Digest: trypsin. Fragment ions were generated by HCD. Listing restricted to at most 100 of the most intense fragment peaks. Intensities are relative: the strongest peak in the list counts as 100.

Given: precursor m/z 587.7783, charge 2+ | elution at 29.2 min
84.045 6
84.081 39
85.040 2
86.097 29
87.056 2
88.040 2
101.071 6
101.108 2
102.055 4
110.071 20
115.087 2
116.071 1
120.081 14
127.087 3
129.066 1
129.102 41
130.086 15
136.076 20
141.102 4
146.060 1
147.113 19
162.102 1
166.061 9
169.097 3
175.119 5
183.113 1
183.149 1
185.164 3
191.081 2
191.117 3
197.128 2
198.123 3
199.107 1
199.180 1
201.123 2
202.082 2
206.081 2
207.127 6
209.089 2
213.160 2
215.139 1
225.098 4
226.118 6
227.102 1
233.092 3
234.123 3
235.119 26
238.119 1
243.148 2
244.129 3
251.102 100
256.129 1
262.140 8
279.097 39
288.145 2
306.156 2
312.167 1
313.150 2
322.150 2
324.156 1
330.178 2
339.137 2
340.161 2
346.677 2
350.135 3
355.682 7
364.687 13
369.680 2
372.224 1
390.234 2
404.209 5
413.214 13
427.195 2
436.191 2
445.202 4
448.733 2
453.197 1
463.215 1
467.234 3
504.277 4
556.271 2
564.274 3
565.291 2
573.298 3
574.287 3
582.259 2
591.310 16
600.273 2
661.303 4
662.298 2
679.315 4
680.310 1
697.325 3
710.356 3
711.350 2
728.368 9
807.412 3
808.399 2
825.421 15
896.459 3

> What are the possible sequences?
DYAPHSNKDK
Confidence in the match: very strong, 99%

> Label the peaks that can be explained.
147.113 [y1], 262.140 [y2], 390.234 [y3], 504.277 [y4], 591.310 [y5], 728.368 [y6], 364.687 [y6^2], 825.421 [y7], 413.214 [y7^2], 896.459 [y8], 448.733 [y8^2], 279.097 [b2], 350.135 [b3], 129.102 [y1-18], 130.086 [y1-17], 244.129 [y2-18], 372.224 [y3-18], 573.298 [y5-18], 574.287 [y5-17], 710.356 [y6-18], 355.682 [y6-18^2], 807.412 [y7-18], 808.399 [y7-17], 404.209 [y7-18^2], 88.040 [a1], 251.102 [a2], 141.102 [internal AP-28], 169.097 [internal AP], 202.082 [internal SN], 225.098 [internal HS], 235.119 [internal PH], 306.156 [internal APH], 312.167 [internal SNK-18], 322.150 [internal PHS], 330.178 [internal SNK], 436.191 [internal PHSN], 445.202 [internal SNKD], 467.234 [internal HSNK], 679.315 [internal PHSNKD], 84.081 [Imm-K-17], 87.056 [Imm-N], 101.108 [Imm-K], 110.071 [Imm-H], 136.076 [Imm-Y]

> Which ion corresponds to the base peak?
m/z 251.102 = a2; the first 2 residues (DY), charge 1+, minus CO.

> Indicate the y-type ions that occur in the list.
y1, y2, y3, y4, y5, y6, y7 and y8.

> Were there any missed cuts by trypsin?
1, namely after K8.

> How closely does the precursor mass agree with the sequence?
The calculated m/z equals 587.7780; accordingly, the error equals +0.5 ppm.